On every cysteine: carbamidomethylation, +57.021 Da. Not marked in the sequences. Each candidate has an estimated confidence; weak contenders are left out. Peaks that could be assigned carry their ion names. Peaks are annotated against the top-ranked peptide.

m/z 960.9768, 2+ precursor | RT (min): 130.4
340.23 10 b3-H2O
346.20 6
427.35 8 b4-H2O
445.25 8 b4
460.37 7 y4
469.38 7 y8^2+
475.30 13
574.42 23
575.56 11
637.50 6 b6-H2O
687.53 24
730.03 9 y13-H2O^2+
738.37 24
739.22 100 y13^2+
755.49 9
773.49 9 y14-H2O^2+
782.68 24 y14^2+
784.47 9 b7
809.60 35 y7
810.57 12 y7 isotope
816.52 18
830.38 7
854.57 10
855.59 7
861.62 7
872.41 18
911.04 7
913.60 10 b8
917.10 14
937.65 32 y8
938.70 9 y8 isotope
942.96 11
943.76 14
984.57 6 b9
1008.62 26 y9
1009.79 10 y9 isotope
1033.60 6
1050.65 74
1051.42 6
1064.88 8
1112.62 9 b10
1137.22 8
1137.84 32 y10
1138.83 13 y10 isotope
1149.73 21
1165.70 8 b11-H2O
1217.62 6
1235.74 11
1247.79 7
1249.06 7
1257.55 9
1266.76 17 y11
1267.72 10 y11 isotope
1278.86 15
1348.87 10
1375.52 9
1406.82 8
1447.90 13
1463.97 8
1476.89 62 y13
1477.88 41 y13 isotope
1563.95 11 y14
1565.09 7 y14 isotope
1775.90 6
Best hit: EDLSPLEEAQAYDSLLK
Estimated probability: 99%
Mods: none
Calculated mass: 1919.9364 Da
Precursor mass error: +1.4 ppm
Share of listed intensity explained: 55%
Cleavages seen: 8 of 16
Measured neutral mass: 1919.939 Da

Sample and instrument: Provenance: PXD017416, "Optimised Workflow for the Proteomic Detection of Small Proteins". The biological material was derived from Bacillus subtilis subsp. subtilis str. 168. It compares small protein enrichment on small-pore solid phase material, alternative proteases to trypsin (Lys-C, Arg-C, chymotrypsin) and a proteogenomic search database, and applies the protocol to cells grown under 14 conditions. The sample: strain: 168 trp+; material: cells; extract: trypsin digest; method: LTQ Orbitrap Elite, CID. The enzyme used for digestion was trypsin. Fragmentation used: CID. Fragment masses are of low resolution, good to about 0.5 m/z.